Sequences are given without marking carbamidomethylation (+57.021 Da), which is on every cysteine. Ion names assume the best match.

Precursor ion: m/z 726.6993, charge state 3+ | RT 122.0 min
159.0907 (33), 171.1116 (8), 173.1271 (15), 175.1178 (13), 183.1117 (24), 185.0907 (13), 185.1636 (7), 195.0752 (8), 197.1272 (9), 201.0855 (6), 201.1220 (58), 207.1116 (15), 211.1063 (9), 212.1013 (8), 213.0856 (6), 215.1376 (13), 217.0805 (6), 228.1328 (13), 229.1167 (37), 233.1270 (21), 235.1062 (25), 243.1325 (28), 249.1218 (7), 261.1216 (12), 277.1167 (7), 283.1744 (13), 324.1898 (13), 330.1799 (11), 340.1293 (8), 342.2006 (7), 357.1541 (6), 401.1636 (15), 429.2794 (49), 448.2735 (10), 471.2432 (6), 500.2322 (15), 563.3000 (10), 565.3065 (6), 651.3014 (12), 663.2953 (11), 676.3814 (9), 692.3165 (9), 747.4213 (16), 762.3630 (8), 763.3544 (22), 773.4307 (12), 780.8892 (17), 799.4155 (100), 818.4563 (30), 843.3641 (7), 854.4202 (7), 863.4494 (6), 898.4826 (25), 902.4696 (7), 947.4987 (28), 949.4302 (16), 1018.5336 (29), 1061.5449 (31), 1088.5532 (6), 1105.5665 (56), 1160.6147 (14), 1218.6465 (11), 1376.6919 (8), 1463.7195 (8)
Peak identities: y1 = 175.12; a2 = 201.12; b2-H2O = 211.11; b2 = 229.12; b3-H2O = 324.19; b3 = 342.20; int PSSE = 401.16; b4 = 471.24; int PSSEV = 500.23; y4 = 565.31; int PSSEVY = 663.30; y13²⁺ = 780.89; y6 = 799.42; y14²⁺ = 854.42; y7 = 898.48; y8 = 1061.54; y9 = 1160.61; y11 = 1376.69; y12 = 1463.72
Best candidate: EVLEFPSSEVYVPHNIYR, 99%
Mods: none
Formula: C101H148N24O30
Protein match: Dedicator of cytokinesis 8 (DOCK8, A0A671TUV6)
Species: Sparus aurata
Order not fixed by the main ion series: E1-V2, S8-E9, P13-H14, N15-Y17

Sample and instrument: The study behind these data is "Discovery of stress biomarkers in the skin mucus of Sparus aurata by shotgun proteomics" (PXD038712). Organism(s): Sparus aurata. Sample conditions: material: skin mucus; treatment: hypoxia. Cleavage enzyme: trypsin. Mass spectrometer used: Q Exactive.